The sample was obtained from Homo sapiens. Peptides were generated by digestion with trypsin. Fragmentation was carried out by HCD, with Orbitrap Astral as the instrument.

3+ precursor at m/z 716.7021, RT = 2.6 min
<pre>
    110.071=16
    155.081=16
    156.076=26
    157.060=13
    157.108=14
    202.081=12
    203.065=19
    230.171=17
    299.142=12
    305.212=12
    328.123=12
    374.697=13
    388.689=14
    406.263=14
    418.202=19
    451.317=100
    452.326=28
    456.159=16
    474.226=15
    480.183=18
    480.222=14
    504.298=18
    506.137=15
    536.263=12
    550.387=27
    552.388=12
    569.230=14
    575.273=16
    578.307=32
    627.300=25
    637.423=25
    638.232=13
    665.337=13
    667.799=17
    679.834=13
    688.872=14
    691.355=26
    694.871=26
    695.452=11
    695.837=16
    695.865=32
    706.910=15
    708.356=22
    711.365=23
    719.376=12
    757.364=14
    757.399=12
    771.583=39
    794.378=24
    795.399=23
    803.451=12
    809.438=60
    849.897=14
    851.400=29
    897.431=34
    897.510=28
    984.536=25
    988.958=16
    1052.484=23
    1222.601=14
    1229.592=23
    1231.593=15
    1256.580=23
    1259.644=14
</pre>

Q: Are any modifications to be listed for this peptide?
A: Yes, the peptide has a TMTpro tag on the N-terminus, deamidation on N3 and a TMTpro tag on K16.

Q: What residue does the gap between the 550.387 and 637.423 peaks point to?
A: Gap of 87.036 observed, consistent with residue mass 87.032 for serine (S).

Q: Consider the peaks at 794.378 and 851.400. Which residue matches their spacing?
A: The spacing of 57.022 matches glycine (G), whose residue mass is 57.021.

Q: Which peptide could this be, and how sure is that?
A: [TMTpro]-TGN[Deamidated]ESGSNLSDSGSVK[TMTpro]
How sure: 95%

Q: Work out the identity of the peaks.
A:
- y1+, 451.317
- y2+, 550.387
- y3+, 637.423
- b1+, 406.263
- b3+, 578.307
- b5+, 794.378
- b6+, 851.400
- b8+, 1052.484
- intact tag, 305.212

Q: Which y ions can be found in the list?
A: y1, y2 and y3.

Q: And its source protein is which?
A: CAP-Gly domain-containing linker protein 2 (CLIP2, Q9UDT6), residues 198 to 213.